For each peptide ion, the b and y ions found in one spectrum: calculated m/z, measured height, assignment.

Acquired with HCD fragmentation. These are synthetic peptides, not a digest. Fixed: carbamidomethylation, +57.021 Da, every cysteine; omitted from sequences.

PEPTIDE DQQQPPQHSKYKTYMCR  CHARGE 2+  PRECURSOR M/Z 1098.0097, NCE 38
175.119=25.0 [y1]
244.093=74.0 [b2]
335.150=11.0 [y2]
372.151=41.0 [b3]
466.190=6.0 [y3]
500.210=10.0 [b4]
629.253=9.0 [y4]
687.326=18.0 [y10(2+)]
730.301=24.0 [y5]
751.356=6.0 [y11(2+)]
799.882=44.0 [y12(2+)]
848.408=100.0 [y13(2+)]
858.396=30.0 [y6]
1021.459=33.0 [y7]
1149.554=18.0 [y8]
1236.586=36.0 [y9]
1373.645=18.0 [y10]

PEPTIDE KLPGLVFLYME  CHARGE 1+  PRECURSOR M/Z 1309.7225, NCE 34
279.101=11.5 [y2]
339.239=100.0 [b3]
396.261=6.6 [b4]
442.164=9.8 [y3]
509.345=22.9 [b5]
608.413=47.5 [b6]
702.317=8.2 [y5]
755.481=49.2 [b7]
868.565=62.3 [b8]
1031.629=47.5 [b9]
1068.543=65.6 [y9]
1162.669=22.9 [b10]

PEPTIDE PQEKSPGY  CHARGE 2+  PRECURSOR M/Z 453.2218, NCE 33
182.081=30.0 [y1]
226.119=41.0 [b2]
239.103=11.0 [y2]
285.648=2.0 [b5(2+)]
334.174=5.0 [b6(2+)]
336.155=100.0 [y3]
355.161=23.0 [b3]
362.685=8.0 [b7(2+)]
423.187=34.0 [y4]
483.256=15.0 [b4]
551.282=14.0 [y5]
570.288=22.0 [b5]
680.325=25.0 [y6]
724.362=6.0 [b7]
808.384=18.0 [y7]

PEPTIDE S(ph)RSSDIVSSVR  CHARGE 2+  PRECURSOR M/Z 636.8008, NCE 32
175.119=49.0 [y1]
274.187=5.0 [y2]
324.107=3.0 [b2]
361.219=5.0 [y3]
448.251=18.0 [y4]
547.320=22.0 [y5]
553.302=100.0 [y10(2+)]
613.198=6.0 [b5]
660.404=90.0 [y6]
726.282=3.0 [b6]
775.431=10.0 [y7]
862.463=21.0 [y8]
949.495=44.0 [y9]

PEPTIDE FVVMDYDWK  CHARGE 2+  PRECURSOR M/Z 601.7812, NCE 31
147.113=5.0 [y1]
247.144=62.0 [b2]
333.192=45.0 [y2]
346.213=9.0 [b3]
448.219=11.0 [y3]
611.282=20.0 [y4]
726.309=26.0 [y5]
857.350=51.0 [y6]
956.418=100.0 [y7]
1055.487=10.0 [y8]

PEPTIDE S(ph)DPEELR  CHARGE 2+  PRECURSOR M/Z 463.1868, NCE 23
175.119=2.0 [y1]
283.033=3.0 [b2]
288.203=5.0 [y2]
322.174=100.0 [y5(2+)]
379.688=2.0 [y6(2+)]
417.246=4.0 [y3]
546.288=8.0 [y4]
643.341=28.0 [y5]
758.368=2.0 [y6]

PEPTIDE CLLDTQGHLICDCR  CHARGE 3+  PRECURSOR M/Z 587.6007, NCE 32
175.119=12.0 [y1]
274.122=47.0 [b2]
335.150=100.0 [y2]
387.206=13.0 [b3]
450.177=7.0 [y3]
463.213=3.0 [b8(2+)]
487.221=17.0 [y7(2+)]
515.732=13.0 [y8(2+)]
579.761=6.0 [y9(2+)]
610.207=41.0 [y4]
630.285=38.0 [y10(2+)]
687.798=54.0 [y11(2+)]
723.291=59.0 [y5]
744.340=82.0 [y12(2+)]
800.882=11.0 [y13(2+)]
836.375=59.0 [y6]
925.420=5.0 [b8]
973.434=20.0 [y7]
1030.456=43.0 [y8]
1158.514=5.0 [y9]
1259.562=3.0 [y10]
1374.589=2.0 [y11]
1586.676=2.0 [b13]

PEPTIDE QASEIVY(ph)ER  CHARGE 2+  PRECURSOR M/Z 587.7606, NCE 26
175.119=8.0 [y1]
200.103=21.0 [b2]
287.135=4.0 [b3]
304.162=6.0 [y2]
323.633=3.0 [y4(2+)]
380.175=7.0 [y5(2+)]
416.178=6.0 [b4]
444.697=1.0 [y6(2+)]
488.213=3.0 [y7(2+)]
529.262=4.0 [b5]
547.191=60.0 [y3]
646.260=100.0 [y4]
759.344=49.0 [y5]
888.386=11.0 [y6]
975.418=48.0 [y7]
1046.455=6.0 [y8]

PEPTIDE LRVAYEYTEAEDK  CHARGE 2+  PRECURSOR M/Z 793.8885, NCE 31
147.113=50.0 [y1]
262.140=100.0 [y2]
391.182=16.7 [y3]
462.219=50.0 [y4]
732.404=50.0 [b6]
895.467=16.7 [b7]
996.515=16.7 [b8]
1125.557=83.3 [b9]
1196.595=33.3 [b10]
1325.637=66.7 [b11]
1440.664=66.7 [b12]